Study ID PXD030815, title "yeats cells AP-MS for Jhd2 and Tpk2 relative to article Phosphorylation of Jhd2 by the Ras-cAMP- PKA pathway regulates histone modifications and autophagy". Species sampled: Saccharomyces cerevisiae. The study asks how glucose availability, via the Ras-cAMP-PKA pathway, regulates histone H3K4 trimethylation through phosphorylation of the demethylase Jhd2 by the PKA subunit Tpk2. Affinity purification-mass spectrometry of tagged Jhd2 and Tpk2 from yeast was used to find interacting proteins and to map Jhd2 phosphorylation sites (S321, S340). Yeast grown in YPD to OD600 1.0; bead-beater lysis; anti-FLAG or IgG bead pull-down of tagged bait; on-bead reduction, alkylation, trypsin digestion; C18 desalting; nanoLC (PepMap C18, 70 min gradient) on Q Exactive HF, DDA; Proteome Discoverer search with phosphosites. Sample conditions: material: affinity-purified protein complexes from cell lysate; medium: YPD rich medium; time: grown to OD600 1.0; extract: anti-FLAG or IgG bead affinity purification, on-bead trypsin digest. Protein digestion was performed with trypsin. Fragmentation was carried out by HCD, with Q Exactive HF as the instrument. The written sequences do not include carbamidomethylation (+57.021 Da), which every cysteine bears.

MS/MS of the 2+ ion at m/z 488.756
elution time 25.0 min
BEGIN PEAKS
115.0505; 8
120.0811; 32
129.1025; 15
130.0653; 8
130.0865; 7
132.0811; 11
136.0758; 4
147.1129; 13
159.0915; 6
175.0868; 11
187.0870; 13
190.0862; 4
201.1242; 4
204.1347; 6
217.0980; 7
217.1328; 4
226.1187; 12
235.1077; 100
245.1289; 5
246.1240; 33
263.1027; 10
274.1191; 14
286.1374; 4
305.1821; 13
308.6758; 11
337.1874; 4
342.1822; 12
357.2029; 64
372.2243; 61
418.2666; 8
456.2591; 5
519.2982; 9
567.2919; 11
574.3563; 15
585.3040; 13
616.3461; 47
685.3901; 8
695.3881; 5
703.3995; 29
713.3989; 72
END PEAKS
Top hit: SWEGVLTGK (probable, 90%)
Modified residues: none
Elemental formula: C44H69N11O14
Matched intensity: 24%
Bonds covered: 6 of 8
Termini: one end was not made by the enzyme
Order not shown by the fragments: S1-W2, G4-V5
Marked peaks:
BEGIN PEAKS
115.0505; 8 "none"
120.0811; 32 "none"
129.1025; 15 "y1-H2O"
130.0653; 8 "none"
130.0865; 7 "y1-NH3"
132.0811; 11 "none"
136.0758; 4 "none"
147.1129; 13 "y1"
159.0915; 6 "imm W"
175.0868; 11 "none"
187.0870; 13 "none"
190.0862; 4 "none"
201.1242; 4 "y4-NH3^2"
204.1347; 6 "y2"
217.0980; 7 "none"
217.1328; 4 "none"
226.1187; 12 "none"
235.1077; 100 "none"
245.1289; 5 "none"
246.1240; 33 "a2"
263.1027; 10 "none"
274.1191; 14 "b2"
286.1374; 4 "none"
305.1821; 13 "y3"
308.6758; 11 "none"
337.1874; 4 "none"
342.1822; 12 "none"
357.2029; 64 "none"
372.2243; 61 "none"
418.2666; 8 "y4"
456.2591; 5 "none"
519.2982; 9 "none"
567.2919; 11 "none"
574.3563; 15 "y6"
585.3040; 13 "none"
616.3461; 47 "none"
685.3901; 8 "y7-H2O"
695.3881; 5 "none"
703.3995; 29 "y7"
713.3989; 72 "none"
END PEAKS